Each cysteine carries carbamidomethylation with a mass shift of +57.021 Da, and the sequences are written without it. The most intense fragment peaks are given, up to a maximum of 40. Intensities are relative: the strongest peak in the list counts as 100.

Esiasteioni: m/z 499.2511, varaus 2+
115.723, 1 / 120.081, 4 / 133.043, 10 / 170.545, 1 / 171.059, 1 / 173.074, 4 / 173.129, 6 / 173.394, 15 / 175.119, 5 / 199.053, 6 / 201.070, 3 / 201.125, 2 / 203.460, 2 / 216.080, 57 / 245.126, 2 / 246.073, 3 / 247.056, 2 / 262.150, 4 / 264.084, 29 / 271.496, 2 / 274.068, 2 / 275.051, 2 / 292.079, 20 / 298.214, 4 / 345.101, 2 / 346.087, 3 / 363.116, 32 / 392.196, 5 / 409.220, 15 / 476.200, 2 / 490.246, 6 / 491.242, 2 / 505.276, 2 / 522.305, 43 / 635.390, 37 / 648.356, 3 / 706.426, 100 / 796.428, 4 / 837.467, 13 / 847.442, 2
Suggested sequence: CMAILFSR
Est. probability: 99%
Formula: C43H72N12O11S2; Monoisotopic mass: 996.4885 Da; Share of listed intensity explained: 73%; Backbone bonds with an ion: 7 of 7; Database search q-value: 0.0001; Observed mass: 996.488 Da
Fragment assignments: [(175.119, "y1 +R"), (262.150, "y2 +S"), (409.220, "y3 +F"), (522.305, "y4 +L"), (635.390, "y5 +I"), (706.426, "y6 +A"), (837.467, "y7 +M"), (292.079, "b2 +CM"), (363.116, "b3 +A"), (476.200, "b4 +I"), (245.126, "y2-NH3"), (392.196, "y3-NH3"), (505.276, "y4-NH3"), (274.068, "b2-H2O"), (133.043, "a1"), (264.084, "a2"), (490.246, "precursor-H2O++"), (298.214, "int(AIL)"), (120.081, "imm(F)")]

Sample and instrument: organism=Ferrimicrobium acidiphilum DSM 19497. Experimental condition: run type: fraction series; strain: DSM 19497; material: cells; fraction: basic reverse phase fraction 02. Peptides were produced with trypsin as the protease. MS2 spectra: HCD, acquired on Orbitrap Fusion.